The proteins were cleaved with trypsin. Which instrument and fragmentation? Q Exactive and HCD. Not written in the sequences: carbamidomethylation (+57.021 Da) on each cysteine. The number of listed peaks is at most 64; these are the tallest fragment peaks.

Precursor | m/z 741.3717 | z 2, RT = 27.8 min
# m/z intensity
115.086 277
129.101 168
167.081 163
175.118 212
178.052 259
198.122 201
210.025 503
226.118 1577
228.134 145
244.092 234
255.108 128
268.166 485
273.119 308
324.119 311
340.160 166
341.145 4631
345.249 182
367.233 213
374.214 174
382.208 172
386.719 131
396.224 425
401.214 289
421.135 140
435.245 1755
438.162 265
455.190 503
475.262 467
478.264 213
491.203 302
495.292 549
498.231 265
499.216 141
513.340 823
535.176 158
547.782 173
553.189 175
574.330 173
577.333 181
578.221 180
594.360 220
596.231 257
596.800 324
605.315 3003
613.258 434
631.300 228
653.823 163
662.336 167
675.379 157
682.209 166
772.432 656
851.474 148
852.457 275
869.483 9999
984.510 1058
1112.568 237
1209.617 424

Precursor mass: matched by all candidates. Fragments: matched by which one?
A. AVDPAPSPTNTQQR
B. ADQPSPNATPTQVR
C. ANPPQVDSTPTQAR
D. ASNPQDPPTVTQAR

Best fit: D
b and y ions matched: 1 for A, 4 for B, 3 for C and 17 for D.

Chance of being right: 99%
Assigned peaks:
869.48 → y8+
341.15 → internal PQD
605.32 → y11++
435.25 → y8++
226.12 → internal PQ
984.51 → y9+
772.43 → y7+
455.19 → internal NPQD
475.26 → y4+
613.26 → b6+
1209.62 → y11+
596.80 → y11-NH3++
273.12 → b3+
852.46 → y8-NH3+
498.23 → b5+
596.23 → b6-NH3+
1112.57 → y10+
244.09 → internal QD
175.12 → y1+
198.12 → internal PQ-CO
374.21 → y3+
574.33 → y5+
547.78 → y10-H2O++
662.34 → y12++
340.16 → internal NPQ
653.82 → y12-NH3++
675.38 → y6+
851.47 → y8-H2O+
386.72 → y7++
255.11 → b3-H2O+